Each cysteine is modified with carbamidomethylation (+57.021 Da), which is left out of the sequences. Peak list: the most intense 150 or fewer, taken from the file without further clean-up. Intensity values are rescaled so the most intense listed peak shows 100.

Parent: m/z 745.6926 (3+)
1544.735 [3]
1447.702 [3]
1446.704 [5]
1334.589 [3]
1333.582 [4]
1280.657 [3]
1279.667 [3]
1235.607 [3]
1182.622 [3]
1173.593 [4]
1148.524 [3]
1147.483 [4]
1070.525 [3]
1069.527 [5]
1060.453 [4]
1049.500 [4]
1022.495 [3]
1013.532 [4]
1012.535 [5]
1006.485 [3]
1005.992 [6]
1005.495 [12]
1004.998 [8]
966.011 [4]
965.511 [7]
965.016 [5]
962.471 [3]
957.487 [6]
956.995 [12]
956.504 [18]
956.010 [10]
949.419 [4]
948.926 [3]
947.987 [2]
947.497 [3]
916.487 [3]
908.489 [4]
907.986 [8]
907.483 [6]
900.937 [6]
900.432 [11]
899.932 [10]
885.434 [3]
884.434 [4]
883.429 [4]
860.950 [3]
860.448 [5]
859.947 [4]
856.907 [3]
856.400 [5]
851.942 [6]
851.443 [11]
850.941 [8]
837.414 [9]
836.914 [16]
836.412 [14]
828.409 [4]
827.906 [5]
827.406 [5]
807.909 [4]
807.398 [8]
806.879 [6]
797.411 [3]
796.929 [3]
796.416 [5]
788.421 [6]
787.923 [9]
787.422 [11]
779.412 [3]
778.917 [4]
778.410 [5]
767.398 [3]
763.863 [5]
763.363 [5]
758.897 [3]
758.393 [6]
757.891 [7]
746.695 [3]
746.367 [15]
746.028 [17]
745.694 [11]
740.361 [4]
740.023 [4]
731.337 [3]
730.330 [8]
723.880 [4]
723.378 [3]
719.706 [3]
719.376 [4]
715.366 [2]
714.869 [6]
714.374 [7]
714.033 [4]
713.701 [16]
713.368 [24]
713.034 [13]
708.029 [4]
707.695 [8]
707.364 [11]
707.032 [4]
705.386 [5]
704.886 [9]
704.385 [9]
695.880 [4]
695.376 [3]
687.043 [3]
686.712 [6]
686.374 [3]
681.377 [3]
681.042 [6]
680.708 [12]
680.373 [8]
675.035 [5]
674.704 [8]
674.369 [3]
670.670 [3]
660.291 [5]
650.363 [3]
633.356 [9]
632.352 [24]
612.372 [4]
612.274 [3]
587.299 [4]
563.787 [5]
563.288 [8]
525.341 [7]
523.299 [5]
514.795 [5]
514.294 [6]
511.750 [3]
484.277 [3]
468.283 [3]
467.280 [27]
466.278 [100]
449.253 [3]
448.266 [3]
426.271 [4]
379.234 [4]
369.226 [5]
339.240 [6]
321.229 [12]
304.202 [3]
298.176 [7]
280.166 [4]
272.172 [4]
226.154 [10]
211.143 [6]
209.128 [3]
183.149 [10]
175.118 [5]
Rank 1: KPLSVSPSTDGLRS[Phospho]PS[Phospho]PPPR, probable
PTMs: phosphorylation on S14 and phosphorylation on S16
Chemical formula: C90H153N27O35P2
Calculated mass: 2234.0498 Da
Bonds covered: 13 of 19
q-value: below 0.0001
Observed mass: 2234.056 Da
Order not fixed by the main ion series: K1-P2, P7-T9, G11-L12, R13-S14, P15-S16
Peaks accounted for: 175.118 -> y1 | 183.149 -> internal PL-CO | 209.128 -> b2-NH3 | 211.143 -> internal PL | 226.154 -> b2 | 272.172 -> y2 | 298.176 -> b6-NH3^2 | 321.229 -> b3-H2O | 339.240 -> b3 | 369.226 -> y3 | 426.271 -> b4 | 448.266 -> y4-H2O | 449.253 -> b9^2 | 466.278 -> y4 | 467.280 -> y4+i | 468.283 -> y4+2i | 484.277 -> internal PLSVS | 525.341 -> b5 | 563.288 -> y10-H3PO4^2 | 563.787 -> y10-H3PO4^2+i | 612.274 -> y10^2 | 612.372 -> b6 | 632.352 -> y6-H3PO4 | 633.356 -> y6-H3PO4+i | 704.385 -> b14-H3PO4^2 | 704.886 -> b14-H3PO4^2+i | 705.386 -> b14-H3PO4^2+2i | 713.034 -> p-H3PO4^3 | 713.368 -> p-H3PO4^3+i | 713.701 -> p-H3PO4^3+2i | 714.033 -> p-H3PO4^3+3i | 730.330 -> y6 | 731.337 -> y6+i | 740.023 -> p-NH3^3 | 740.361 -> p-NH3^3+i | 745.694 -> p^3 | 746.028 -> p^3+i | 746.367 -> p^3+2i | 746.695 -> p^3+3i | 763.363 -> y14-H3PO4^2 | 763.863 -> y14-H3PO4^2+i | 806.879 -> y15-H3PO4^2 | 836.412 -> b16-H3PO4^2 | 836.914 -> b16-H3PO4^2+i | 837.414 -> b16-H3PO4^2+2i | 856.400 -> y16-H3PO4^2 | 856.907 -> y16-H3PO4^2+i | 899.932 -> y17-H3PO4^2 | 900.432 -> y17-H3PO4^2+i | 900.937 -> y17-H3PO4^2+2i | 948.926 -> y17^2 | 1004.998 -> y19-H3PO4^2 | 1005.495 -> y19-H3PO4^2+i | 1005.992 -> y19-H3PO4^2+2i | 1006.485 -> y19-H3PO4^2+3i | 1012.535 -> b10 | 1013.532 -> b10+i | 1182.622 -> b12

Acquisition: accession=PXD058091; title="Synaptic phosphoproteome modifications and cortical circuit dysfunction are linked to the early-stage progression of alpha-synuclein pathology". Source organism: Mus musculus. Sample conditions: strain: C57; material: sensorimotor cortex homogenate; treatment: alpha-synuclein preformed fibrils; time: 3 months post-injection; extract: phosphopeptide enrichment (PolyMAC). Digested with trypsin. These are HCD spectra acquired on Orbitrap Fusion Lumos.